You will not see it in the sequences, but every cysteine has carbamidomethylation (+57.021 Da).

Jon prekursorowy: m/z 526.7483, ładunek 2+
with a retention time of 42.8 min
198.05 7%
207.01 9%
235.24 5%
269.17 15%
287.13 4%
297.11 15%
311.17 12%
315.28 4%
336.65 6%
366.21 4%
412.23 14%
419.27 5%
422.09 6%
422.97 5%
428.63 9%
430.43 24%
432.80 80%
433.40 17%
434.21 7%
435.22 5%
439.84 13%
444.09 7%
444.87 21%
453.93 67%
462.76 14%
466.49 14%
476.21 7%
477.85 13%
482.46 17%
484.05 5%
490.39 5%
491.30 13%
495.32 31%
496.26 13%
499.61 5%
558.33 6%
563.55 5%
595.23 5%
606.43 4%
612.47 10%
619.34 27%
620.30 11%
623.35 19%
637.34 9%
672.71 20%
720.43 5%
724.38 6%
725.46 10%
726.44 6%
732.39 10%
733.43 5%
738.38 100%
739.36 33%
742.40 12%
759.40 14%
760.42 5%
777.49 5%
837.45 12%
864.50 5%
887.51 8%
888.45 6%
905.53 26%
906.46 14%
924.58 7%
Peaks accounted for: y2 = 311.17; y4 = 495.32; y5 = 623.35; y6 = 738.38; y7 = 837.45; y7++ = 419.27; y8 = 924.58; y8++ = 462.76; y9++ = 491.30; b4 = 315.28; b6 = 558.33; b8 = 742.40; b9 = 905.53; y5-NH3 = 606.43; y6-H2O = 720.43; b3-H2O = 198.05; b5-H2O = 412.23; b7-H2O = 637.34; b8-H2O = 724.38; b8-NH3 = 725.46; b9-H2O = 887.51; y4 M+1 = 496.26; b8-NH3 M+1 = 726.44; y6 M+1 = 739.36
Proposed peptide: AGSVDKPSYE - 99%
Mods: none; Precursor mass error: -0.1 ppm; Explained intensity: 42%; Protein match: Probable ATP-citrate synthase subunit 1 (SPBC1703.07, Q9P7W3); Taxon: Schizosaccharomyces pombe

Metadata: The sample originates from Schizosaccharomyces pombe OY26. Sample details: strain: oy26; material: whole cell lysate; extract: in-gel digest with GluC. The proteins underwent Glu-C digestion. Recorded with CID fragmentation (instrument: LTQ Orbitrap Elite). Fragment m/z values are accurate only to about 0.5.